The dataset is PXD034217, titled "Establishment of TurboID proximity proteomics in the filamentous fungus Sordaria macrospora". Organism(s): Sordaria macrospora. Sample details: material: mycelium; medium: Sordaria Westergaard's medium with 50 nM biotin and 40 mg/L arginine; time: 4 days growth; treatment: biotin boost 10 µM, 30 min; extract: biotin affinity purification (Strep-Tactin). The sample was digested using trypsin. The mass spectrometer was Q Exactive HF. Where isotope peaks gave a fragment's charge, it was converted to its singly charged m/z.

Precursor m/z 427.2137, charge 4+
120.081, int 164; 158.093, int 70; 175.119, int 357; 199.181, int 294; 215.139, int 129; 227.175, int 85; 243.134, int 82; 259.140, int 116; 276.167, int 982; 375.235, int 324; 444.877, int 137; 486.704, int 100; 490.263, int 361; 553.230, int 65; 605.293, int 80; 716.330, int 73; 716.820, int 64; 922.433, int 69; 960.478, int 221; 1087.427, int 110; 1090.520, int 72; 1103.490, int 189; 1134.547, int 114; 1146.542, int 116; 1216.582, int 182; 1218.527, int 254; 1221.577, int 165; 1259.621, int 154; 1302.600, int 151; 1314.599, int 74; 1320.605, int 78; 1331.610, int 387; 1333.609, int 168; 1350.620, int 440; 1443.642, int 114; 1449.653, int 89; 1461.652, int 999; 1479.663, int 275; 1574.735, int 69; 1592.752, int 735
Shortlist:
1. ILEESPAPLLDDVTR with a calcium ion in place of two protons (+37.947 Da) (unlocalised) [fairly high]
Protein match: Uncharacterized protein (SMACR_01282, A0A8S8ZXI4)
Location: 288-302
Observed mass: 1704.826 Da
Identified fragments: 175.119 is y1 | 276.167 is y2 | 375.235 is y3 | 490.263 is y4 | 1134.547 is y10 | 1221.577 is y11 | 1350.620 is y12 | 1479.663 is y13 | 1592.752 is y14 | 227.175 is b2 | 1216.582 is b11 | 1331.610 is b12 | 158.093 is y1-NH3 | 259.140 is y2-NH3 | 1461.652 is y13-H2O | 1574.735 is y14-H2O | 199.181 is a2 | 215.139 is int LE-CO | 243.134 is int LE